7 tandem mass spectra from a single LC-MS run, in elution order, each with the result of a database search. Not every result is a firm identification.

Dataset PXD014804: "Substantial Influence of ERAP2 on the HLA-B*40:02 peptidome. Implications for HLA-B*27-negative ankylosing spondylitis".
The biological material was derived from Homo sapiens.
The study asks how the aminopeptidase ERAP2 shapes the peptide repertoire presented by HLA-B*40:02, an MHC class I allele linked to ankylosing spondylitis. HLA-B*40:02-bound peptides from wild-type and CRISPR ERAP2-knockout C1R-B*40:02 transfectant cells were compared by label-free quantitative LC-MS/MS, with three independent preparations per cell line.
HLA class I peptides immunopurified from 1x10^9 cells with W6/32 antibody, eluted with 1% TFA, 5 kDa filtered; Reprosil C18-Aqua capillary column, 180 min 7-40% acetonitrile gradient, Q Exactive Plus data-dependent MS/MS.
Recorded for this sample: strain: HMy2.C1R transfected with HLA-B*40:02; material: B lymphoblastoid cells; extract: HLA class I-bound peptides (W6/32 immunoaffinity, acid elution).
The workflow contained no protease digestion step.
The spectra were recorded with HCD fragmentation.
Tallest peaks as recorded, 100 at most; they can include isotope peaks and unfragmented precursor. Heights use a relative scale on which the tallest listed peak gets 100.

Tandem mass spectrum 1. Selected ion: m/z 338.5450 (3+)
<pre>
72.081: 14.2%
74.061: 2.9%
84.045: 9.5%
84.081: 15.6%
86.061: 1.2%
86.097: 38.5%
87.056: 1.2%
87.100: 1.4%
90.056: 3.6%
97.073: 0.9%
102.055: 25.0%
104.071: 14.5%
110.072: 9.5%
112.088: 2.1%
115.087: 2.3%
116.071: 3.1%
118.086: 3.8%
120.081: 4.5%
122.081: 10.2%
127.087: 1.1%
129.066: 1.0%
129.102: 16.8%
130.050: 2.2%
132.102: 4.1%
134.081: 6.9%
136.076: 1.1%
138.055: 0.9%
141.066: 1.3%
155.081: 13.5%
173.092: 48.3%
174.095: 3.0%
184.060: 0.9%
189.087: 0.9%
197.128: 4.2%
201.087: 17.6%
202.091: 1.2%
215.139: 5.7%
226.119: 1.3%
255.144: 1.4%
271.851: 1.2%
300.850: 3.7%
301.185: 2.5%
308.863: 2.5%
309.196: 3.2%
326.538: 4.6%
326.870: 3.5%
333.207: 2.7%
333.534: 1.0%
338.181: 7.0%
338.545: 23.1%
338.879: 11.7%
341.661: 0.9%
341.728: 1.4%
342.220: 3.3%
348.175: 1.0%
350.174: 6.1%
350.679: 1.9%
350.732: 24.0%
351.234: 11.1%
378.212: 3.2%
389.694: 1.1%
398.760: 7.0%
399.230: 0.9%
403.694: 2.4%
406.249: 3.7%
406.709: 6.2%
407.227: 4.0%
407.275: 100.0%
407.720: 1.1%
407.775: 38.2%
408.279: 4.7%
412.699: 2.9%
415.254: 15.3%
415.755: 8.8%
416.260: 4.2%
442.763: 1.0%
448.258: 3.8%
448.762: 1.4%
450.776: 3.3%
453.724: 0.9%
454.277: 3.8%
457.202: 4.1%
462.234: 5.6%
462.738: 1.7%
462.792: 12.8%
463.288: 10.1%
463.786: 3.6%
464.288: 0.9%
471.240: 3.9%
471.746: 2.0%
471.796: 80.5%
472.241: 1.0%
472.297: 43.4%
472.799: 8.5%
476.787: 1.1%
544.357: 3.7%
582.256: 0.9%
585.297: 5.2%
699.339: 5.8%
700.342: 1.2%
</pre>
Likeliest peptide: AELRKQRL, probability 0.95
Monoisotopic mass: 1012.6142 Da
Species: Homo sapiens
Labelled peaks: 132.102 y1; 544.357 y4; 350.732 y5^2; 407.275 y6^2; 271.851 y6^3; 471.796 y7^2; 201.087 b2; 342.220 y5-17^2; 398.760 y6-17^2; 462.792 y7-18^2; 173.092 a2; 338.545 prec^3; 84.045 immonium E-18; 84.081 immonium K-17; 86.097 immonium L/I; 102.055 immonium E; 112.088 immonium R-17; 87.100 immonium L/I iso1; 174.095 a2 iso1; 202.091 b2 iso1; 338.879 prec^3 iso1; 351.234 y5^2 iso1; 407.775 y6^2 iso1; 408.279 y6^2 iso2; 472.297 y7^2 iso1; 472.799 y7^2 iso2

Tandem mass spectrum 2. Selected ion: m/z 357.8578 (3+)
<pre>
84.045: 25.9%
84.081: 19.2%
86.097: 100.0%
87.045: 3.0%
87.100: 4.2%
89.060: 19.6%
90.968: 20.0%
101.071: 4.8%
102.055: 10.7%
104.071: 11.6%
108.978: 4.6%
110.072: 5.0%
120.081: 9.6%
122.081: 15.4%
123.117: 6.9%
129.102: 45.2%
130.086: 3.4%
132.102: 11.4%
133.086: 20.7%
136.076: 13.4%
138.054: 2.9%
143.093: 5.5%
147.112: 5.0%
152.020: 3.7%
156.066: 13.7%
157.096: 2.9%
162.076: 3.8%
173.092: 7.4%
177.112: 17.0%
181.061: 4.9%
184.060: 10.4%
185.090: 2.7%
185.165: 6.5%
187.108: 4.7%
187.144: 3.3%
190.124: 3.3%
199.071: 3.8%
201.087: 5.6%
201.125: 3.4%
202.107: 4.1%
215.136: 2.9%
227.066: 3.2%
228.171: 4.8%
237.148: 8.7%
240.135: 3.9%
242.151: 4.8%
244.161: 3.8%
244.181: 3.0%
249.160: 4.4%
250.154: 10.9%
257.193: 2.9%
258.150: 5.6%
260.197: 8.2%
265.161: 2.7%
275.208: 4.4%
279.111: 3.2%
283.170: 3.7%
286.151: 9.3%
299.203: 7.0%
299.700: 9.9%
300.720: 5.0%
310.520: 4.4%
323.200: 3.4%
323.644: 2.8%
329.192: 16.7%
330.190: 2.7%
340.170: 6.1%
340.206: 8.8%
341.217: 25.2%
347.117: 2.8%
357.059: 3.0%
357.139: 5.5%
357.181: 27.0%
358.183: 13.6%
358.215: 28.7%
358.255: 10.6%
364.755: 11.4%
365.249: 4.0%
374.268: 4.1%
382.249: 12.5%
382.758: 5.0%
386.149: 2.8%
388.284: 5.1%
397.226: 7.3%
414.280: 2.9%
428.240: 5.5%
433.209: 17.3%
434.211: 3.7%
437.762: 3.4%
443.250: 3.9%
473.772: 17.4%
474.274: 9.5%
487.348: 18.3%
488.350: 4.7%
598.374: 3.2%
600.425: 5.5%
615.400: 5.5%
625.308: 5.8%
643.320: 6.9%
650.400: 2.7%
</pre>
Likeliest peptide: no confident match

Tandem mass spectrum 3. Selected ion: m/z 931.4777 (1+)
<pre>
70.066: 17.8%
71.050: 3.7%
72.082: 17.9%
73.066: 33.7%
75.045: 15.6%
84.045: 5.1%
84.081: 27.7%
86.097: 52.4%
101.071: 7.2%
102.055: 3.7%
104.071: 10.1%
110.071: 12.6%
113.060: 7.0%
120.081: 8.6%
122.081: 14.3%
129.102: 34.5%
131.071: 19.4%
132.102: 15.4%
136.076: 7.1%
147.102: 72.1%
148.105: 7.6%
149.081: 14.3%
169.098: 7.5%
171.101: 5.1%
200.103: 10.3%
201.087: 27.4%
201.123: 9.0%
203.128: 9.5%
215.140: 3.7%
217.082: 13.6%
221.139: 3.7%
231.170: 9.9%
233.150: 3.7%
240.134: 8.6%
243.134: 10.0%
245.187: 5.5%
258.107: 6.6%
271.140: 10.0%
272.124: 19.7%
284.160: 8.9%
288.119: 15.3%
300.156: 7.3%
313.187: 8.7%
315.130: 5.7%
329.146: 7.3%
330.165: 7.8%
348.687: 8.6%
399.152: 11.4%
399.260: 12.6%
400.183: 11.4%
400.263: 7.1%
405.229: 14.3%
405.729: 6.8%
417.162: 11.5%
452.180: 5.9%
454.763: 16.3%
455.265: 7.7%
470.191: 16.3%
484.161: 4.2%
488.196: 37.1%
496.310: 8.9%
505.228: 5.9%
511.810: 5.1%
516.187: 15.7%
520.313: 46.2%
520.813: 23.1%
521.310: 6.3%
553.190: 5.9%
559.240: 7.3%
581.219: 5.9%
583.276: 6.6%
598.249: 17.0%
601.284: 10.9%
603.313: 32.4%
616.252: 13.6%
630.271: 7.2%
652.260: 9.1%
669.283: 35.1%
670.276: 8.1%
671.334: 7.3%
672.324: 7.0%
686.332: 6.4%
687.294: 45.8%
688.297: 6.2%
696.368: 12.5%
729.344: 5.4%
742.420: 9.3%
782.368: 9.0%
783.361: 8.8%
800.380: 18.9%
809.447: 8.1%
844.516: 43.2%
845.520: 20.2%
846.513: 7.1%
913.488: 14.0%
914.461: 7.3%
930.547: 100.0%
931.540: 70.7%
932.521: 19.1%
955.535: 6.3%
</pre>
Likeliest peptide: SEAEAQALL, probability 0.95
Monoisotopic mass: 930.4658 Da
Species: Homo sapiens
Labelled peaks: 132.102 y1; 245.187 y2; 217.082 b2; 288.119 b3; 417.162 b4; 488.196 b5; 616.252 b6; 687.294 b7; 800.380 b8; 399.152 b4-18; 470.191 b5-18; 598.249 b6-18; 669.283 b7-18; 670.276 b7-17; 782.368 b8-18; 783.361 b8-17; 271.140 int(AQA); 272.124 int(AEA); 313.187 int(QAL); 329.146 int(EAQ); 400.183 int(AEAQ); 84.045 immonium E-18; 86.097 immonium L/I; 101.071 immonium Q; 102.055 immonium E; 688.297 b7 iso1

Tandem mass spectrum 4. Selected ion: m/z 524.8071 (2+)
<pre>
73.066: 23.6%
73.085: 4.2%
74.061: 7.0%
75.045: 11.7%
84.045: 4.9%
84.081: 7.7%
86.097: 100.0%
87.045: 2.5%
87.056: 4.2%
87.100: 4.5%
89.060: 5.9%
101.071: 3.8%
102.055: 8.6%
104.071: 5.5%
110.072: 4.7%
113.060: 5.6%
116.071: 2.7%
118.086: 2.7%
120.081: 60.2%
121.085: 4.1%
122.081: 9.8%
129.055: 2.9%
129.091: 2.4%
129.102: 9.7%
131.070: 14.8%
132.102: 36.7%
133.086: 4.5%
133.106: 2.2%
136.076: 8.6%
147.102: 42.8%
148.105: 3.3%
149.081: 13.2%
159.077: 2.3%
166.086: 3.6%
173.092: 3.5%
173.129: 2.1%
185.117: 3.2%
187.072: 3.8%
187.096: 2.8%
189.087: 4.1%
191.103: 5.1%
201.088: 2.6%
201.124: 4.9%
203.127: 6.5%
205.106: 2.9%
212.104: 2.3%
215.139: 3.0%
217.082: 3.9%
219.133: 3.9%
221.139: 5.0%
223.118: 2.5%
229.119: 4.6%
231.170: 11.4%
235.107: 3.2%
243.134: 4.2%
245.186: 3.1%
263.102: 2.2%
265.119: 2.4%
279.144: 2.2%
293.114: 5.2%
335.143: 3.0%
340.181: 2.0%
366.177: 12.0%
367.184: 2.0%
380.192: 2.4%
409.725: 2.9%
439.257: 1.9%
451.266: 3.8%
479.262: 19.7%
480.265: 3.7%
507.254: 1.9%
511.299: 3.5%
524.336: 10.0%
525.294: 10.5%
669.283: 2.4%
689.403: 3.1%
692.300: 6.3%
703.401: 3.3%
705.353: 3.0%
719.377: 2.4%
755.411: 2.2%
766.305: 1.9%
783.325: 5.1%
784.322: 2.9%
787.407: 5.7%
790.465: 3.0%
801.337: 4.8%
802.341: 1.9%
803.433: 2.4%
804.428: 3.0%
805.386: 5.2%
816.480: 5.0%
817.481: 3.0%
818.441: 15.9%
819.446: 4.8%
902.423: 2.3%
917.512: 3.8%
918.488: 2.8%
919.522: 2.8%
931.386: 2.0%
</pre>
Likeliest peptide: VEHIPLEVL, probability 0.95
Monoisotopic mass: 1047.5964 Da
Species: Homo sapiens
Labelled peaks: 132.102 y1; 231.170 y2; 229.119 b2; 366.177 b3; 479.262 b4; 689.403 b6; 818.441 b7; 409.725 b7^2; 917.512 b8; 201.124 a2; 451.266 a4; 380.192 int(EHI); 439.257 int(PLEV); 84.045 immonium E-18; 86.097 immonium L/I; 102.055 immonium E; 110.072 immonium H; 87.100 immonium L/I iso1; 133.106 y1 iso1; 480.265 b4 iso1; 819.446 b7 iso1

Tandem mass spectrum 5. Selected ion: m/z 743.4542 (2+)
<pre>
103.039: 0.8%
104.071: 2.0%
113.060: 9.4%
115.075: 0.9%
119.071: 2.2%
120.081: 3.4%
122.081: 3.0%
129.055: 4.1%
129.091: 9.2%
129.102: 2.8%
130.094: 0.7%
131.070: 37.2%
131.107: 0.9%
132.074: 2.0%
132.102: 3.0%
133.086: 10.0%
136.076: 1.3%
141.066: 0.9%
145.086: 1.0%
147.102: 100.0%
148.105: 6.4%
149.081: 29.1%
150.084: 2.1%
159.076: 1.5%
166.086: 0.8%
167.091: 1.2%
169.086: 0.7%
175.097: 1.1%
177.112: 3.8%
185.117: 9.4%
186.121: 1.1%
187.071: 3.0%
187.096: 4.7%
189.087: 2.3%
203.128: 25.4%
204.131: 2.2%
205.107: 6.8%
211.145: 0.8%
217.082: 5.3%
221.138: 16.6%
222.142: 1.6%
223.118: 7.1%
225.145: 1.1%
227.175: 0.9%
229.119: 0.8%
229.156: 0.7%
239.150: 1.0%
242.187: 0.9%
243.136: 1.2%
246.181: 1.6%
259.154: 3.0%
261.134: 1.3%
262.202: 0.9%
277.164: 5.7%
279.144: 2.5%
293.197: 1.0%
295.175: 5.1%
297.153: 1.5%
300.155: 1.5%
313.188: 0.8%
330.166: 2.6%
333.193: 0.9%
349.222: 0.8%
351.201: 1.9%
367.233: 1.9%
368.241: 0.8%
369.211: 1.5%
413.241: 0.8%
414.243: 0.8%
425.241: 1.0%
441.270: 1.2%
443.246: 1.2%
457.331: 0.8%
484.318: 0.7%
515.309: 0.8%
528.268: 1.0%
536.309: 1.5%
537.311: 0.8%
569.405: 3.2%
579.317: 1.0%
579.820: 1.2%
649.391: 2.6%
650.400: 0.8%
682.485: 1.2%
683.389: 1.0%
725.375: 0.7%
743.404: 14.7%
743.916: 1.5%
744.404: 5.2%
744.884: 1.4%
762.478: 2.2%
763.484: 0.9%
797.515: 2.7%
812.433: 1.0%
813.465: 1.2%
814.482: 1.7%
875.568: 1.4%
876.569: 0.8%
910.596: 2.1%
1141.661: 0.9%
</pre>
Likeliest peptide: none found

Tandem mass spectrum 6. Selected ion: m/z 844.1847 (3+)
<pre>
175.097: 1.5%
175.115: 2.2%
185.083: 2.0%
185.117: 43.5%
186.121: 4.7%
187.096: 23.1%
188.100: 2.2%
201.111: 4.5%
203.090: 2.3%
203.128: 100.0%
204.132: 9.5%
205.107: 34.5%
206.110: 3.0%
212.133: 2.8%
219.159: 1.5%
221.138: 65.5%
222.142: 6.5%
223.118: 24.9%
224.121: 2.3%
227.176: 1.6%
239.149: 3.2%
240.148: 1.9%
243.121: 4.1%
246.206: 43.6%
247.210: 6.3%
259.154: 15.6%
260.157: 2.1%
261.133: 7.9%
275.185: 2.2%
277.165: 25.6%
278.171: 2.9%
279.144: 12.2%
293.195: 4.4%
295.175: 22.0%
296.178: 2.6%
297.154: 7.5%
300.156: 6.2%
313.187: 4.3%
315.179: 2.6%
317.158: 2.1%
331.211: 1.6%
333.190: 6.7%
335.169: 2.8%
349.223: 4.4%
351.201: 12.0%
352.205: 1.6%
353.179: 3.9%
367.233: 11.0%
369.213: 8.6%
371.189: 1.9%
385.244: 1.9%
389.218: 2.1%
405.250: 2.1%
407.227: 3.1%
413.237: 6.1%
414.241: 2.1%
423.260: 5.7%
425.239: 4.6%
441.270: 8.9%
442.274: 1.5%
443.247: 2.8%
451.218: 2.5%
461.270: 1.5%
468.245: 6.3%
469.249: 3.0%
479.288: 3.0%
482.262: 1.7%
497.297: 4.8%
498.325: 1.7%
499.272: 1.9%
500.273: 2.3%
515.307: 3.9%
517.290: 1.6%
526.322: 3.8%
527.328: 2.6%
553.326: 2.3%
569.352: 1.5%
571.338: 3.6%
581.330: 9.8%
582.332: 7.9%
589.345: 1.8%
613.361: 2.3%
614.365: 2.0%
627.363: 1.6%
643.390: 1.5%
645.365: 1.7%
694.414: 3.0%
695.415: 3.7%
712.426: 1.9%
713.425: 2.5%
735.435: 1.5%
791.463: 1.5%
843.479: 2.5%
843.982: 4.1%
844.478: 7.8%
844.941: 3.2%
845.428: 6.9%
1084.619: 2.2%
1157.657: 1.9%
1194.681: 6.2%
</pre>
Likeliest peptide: unidentified

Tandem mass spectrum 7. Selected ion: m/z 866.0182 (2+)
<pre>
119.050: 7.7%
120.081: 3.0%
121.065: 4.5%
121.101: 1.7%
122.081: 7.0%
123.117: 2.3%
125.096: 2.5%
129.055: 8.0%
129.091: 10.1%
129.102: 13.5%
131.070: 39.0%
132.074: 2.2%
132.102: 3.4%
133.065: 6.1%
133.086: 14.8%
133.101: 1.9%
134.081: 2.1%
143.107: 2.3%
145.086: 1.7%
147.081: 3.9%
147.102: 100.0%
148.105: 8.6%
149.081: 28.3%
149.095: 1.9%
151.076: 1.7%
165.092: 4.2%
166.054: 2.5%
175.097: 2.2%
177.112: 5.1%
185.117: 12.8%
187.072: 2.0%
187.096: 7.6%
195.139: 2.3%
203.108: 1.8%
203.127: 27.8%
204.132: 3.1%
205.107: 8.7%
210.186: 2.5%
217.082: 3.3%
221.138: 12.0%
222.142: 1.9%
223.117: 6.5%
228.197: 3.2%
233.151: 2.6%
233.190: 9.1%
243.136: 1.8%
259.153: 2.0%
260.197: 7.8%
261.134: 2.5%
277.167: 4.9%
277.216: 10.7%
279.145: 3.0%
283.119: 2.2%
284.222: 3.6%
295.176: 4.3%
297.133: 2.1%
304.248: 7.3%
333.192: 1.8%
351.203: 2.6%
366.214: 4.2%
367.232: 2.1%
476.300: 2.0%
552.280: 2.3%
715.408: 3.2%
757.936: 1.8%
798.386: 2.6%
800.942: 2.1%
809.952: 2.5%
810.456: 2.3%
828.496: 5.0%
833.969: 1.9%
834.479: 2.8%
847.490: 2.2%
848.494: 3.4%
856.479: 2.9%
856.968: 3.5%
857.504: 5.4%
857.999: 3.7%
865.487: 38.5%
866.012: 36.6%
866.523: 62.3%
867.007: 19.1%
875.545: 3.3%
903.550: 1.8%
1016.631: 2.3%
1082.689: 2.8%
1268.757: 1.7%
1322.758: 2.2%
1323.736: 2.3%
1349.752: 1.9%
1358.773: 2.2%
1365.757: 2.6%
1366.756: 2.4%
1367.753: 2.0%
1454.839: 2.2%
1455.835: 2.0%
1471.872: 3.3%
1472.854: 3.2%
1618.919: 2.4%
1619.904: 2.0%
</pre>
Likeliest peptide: no peptide assigned